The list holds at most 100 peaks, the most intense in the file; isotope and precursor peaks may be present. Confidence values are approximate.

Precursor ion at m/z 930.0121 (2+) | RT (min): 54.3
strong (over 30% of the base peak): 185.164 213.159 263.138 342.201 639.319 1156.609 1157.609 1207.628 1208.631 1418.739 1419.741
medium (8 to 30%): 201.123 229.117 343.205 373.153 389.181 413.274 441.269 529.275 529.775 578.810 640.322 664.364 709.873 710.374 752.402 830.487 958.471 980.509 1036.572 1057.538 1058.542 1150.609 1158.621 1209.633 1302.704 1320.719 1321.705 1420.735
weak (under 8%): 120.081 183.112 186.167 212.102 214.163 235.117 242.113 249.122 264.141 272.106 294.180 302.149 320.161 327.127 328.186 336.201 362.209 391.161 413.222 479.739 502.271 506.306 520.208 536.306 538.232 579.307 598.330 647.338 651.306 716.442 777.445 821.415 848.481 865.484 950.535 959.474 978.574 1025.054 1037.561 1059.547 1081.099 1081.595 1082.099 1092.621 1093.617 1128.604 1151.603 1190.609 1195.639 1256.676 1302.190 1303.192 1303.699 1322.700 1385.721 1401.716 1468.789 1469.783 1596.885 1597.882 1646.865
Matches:
1. LVEVPNDGGPLGIHVVPF - 90%
Modified residues: none | Chemical formula: C87H135N21O24 | Intensity explained: 56% | Taxon: Homo sapiens | Neutral mass: 1858.010 Da
Fragment assignments:
| m/z | ion |
|---|---|
| 120.081 | imm(F) |
| 185.164 | a2 |
| 186.167 | a2 M+1 |
| 201.123 | internal-VE-CO |
| 212.102 | internal-PN |
| 213.159 | b2 |
| 214.163 | b2 M+1 |
| 229.117 | internal-VE |
| 263.138 | y2 |
| 264.141 | y2 M+1 |
| 327.127 | internal-PND |
| 328.186 | internal-VEV |
| 336.201 | internal-HVV |
| 342.201 | b3 |
| 343.205 | b3 M+1 |
| 362.209 | y3 |
| 413.274 | a4 |
| 441.269 | b4 |
| 598.330 | y5 |
| 709.873 | y14^2 |
| 710.374 | y14^2 M+1 |
| 978.574 | y9 |
| 1092.621 | y11 |
| 1093.617 | y11 M+1 |
| 1207.628 | y12 |
| 1208.631 | y12 M+1 |
| 1209.633 | y12 M+2 |
| 1321.705 | y13 |
| 1322.700 | y13 M+1 |
| 1401.716 | y14-NH3 |
| 1418.739 | y14 |
| 1419.741 | y14 M+1 |
| 1420.735 | y14 M+2 |
| 1596.885 | b16 |
| 1597.882 | b16 M+1 |
| 1646.865 | y16 |

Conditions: The analysed material came from Homo sapiens. For these spectra the fragmentation method was HCD.